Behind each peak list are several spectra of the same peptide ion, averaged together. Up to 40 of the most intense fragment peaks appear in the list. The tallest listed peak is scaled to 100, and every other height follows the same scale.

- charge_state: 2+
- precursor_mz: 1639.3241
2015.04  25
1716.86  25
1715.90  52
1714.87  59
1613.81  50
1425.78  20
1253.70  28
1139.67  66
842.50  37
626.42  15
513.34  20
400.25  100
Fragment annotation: {"400.25": "y4", "513.34": "y5", "626.42": "y6", "842.50": "y8", "1139.67": "y11", "1253.70": "y12", "1613.81": "y16", "1714.87": "y17", "1715.90": "y17 iso1"}
Possible identities:
* GVSFFNSVGGN(+0.98)VVAQVTGMGDNPSLSELIGPVK - 0.45
* GVSFFN(+0.98)SVGGNVVAQVTGMGDNPSLSELIGPVK - 0.45
These differ only in where the modification sits.
Protein match: ATP synthase gamma chain (atpG, P0ABA6); Protein's organism: Escherichia coli

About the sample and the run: The sample was prepared from Escherichia coli. Fragmentation type: HCD.